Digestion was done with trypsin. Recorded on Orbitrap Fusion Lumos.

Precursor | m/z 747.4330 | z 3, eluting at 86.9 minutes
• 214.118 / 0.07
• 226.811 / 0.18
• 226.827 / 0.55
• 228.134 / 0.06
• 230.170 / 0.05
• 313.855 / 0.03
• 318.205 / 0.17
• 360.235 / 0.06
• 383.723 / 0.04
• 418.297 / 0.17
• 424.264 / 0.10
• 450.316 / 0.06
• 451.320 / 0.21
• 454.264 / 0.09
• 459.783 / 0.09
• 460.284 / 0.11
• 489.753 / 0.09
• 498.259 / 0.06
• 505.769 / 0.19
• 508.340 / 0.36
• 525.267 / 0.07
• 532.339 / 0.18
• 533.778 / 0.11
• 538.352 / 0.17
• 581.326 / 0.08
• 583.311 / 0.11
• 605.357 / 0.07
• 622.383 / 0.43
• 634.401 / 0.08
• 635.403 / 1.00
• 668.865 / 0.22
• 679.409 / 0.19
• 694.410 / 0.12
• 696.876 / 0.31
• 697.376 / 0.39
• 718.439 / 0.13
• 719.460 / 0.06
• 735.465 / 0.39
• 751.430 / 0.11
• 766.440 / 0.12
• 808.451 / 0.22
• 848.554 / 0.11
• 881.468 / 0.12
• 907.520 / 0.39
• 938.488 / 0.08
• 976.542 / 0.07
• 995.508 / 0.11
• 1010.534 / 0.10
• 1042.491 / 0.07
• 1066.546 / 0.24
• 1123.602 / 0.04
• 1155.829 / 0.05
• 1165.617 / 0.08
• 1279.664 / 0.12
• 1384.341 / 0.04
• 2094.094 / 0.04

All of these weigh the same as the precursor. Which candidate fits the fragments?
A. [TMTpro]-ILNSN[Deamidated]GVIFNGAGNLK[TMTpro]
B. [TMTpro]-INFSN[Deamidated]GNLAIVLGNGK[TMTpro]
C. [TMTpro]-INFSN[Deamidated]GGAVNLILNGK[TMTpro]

Answer: C, [TMTpro]-INFSN[Deamidated]GGAVNLILNGK[TMTpro]. Per candidate, the matched b and y ions number 3 for A, 11 for B and 15 for C.

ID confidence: almost certain
Identified fragments:
y3	622.383
y4	735.465
y2	508.340
b8	1066.546
y1	451.320
b3	679.409
b2	532.339
b1	418.297
y4-NH3	718.439
b5	881.468
b4	766.440
b10	1279.664
b7	995.508
y5	848.554
b6	938.488
b9	1165.617
y3-NH3	605.357
int. GAV	228.134